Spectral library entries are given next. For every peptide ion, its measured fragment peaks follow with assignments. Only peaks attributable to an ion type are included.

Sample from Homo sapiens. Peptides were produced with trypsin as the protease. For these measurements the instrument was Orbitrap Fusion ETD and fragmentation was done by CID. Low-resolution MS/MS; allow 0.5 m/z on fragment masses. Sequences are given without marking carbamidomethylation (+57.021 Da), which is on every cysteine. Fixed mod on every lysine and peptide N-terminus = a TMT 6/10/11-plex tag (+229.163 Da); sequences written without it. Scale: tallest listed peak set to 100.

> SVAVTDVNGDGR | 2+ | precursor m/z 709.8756
[232.15, 20] y2
[317.24, 3] b1
[388.24, 3] a2
[416.34, 13] b2
[487.28, 15] b3
[488.20, 4] b3 iso1
[558.47, 5] a4
[586.39, 23] b4
[587.28, 7] b4 iso1
[617.23, 100] y6
[618.30, 27] y6 iso1
[669.31, 3] b5-H2O
[687.49, 14] b5
[701.09, 51] precursor-H2O++
[732.42, 5] y7
[784.51, 3] b6-H2O
[802.38, 89] b6
[803.39, 42] b6 iso1
[833.40, 23] y8
[834.29, 5] y8 iso1
[901.66, 5] b7
[932.39, 19] y9
[933.39, 10] y9 iso1
[1003.48, 21] y10
[1004.52, 13] y10 iso1
[1015.55, 7] b8
[1072.54, 6] b9
[1102.73, 15] y11
[1169.60, 7] b10-H2O
[1187.68, 80] b10
[1188.63, 35] b10 iso1
[1244.50, 4] b11
Reliability: 99%

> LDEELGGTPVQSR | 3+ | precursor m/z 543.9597
[293.71, 19] y5++
[390.20, 5] y3
[401.40, 26] y8++
[434.69, 11] b6-H2O++
[443.84, 29] b6++
[457.96, 6] y9++
[472.26, 9] b7++ or y4-NH3
[489.22, 14] y4
[522.70, 65] b8++ or y10++
[538.00, 33] precursor-H2O+++
[586.23, 55] y5
[716.38, 100] b4
[717.43, 25] b4 iso1
[744.37, 7] y7
[801.38, 10] y8
[829.34, 28] b5
[830.30, 9] b5 iso1
[886.51, 12] b6
[887.48, 8] b6 iso1
[1044.58, 7] b8
Reliability: 99%

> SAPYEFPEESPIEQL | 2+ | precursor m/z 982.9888
[388.96, 5] y3
[468.27, 12] b3-NH3
[686.29, 31] y6
[687.20, 12] y6 iso1
[777.50, 47] b5
[778.46, 29] b5 iso1
[896.48, 10] a6
[924.45, 98] b6
[925.44, 66] b6 iso1
[1024.47, 6] y9-NH3
[1041.56, 100] y9
[1042.52, 50] y9 iso1
[1150.43, 6] b8
[1188.54, 9] y10
[1279.56, 95] b9
[1280.61, 34] b9 iso1
[1348.62, 6] b10-H2O
[1366.55, 23] b10
[1577.88, 43] y13
[1578.69, 31] y13 iso1
[1705.74, 28] b13
Reliability: 99%